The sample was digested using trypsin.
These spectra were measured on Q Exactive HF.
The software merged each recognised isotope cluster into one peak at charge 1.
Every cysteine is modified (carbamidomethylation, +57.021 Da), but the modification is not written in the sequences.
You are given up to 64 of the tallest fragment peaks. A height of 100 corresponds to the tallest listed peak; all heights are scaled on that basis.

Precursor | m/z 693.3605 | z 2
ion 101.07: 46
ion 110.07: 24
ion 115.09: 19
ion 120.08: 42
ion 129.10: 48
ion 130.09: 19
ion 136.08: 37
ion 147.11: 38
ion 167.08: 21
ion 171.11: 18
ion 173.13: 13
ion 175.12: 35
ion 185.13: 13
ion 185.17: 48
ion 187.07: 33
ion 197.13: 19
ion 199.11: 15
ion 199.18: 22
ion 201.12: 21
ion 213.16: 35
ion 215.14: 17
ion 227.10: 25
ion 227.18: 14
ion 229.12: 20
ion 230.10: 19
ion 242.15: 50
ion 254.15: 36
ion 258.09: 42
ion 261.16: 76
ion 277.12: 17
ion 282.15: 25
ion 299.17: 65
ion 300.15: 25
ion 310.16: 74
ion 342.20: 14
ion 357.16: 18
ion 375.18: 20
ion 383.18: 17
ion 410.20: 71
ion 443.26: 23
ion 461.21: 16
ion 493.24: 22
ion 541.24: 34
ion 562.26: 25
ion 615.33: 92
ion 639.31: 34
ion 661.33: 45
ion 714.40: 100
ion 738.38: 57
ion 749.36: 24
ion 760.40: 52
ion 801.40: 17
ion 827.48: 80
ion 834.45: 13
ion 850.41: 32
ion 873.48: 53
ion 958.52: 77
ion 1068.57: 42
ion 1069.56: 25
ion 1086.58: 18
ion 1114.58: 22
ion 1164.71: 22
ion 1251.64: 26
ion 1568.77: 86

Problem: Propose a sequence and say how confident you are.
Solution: EGIQMIVK[Biotin]GGK [90%]

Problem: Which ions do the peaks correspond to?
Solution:
- y1, 147.11
- y3, 261.16
- y4, 615.33
- y5, 714.40
- y6, 827.48
- y7, 958.52
- y8, 1086.58
- b2, 187.07
- y1-H2O, 129.10
- y1-NH3, 130.09
- y8-NH3, 1069.56
- b3-H2O, 282.15
- b4-H2O, 410.20
- b5-H2O, 541.24
- int. GIQ, 299.17
- imm Q, 101.07

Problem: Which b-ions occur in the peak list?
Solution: b2.